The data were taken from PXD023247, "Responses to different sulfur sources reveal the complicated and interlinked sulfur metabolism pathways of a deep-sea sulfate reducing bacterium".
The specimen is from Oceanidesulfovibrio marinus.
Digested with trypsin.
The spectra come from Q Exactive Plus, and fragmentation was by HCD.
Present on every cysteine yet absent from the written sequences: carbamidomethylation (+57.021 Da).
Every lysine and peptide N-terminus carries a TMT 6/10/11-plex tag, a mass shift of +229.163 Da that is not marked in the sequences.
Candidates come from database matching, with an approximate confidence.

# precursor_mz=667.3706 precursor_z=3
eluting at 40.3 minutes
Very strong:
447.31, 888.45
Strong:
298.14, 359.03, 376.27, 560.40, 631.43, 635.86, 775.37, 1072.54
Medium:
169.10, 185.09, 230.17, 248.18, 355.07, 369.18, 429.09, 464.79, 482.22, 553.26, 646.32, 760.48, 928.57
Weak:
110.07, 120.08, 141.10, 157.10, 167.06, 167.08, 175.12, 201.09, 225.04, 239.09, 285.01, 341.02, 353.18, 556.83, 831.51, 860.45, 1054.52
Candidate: ETGEELPSPAEALAK
Match probability: 0.99
Other possibilities: none
Calculated monoisotopic mass: 1999.0879 Da; Mass error: +1.0 ppm; Share of listed intensity explained: 77%; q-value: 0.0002
Annotated peaks: 141.10 PA-CO internal, 157.10 PS-CO internal, 167.08 PS-H2O internal, 169.10 PA internal, 185.09 PS internal, 201.09 AE internal, 230.17 intact tag, 298.14 PAE internal, 353.18 PSPA internal, 369.18 PAEA internal, 376.27 y1, 447.31 y2, 464.79 y7++, 482.22 PSPAE internal, 553.26 PSPAEA internal, 556.83 y9++, 560.40 y3, 631.43 y4, 646.32 b4, 760.48 y5, 775.37 b5, 831.51 y6, 860.45 a6, 888.45 b6, 928.57 y7, 1054.52 b8-H2O, 1072.54 b8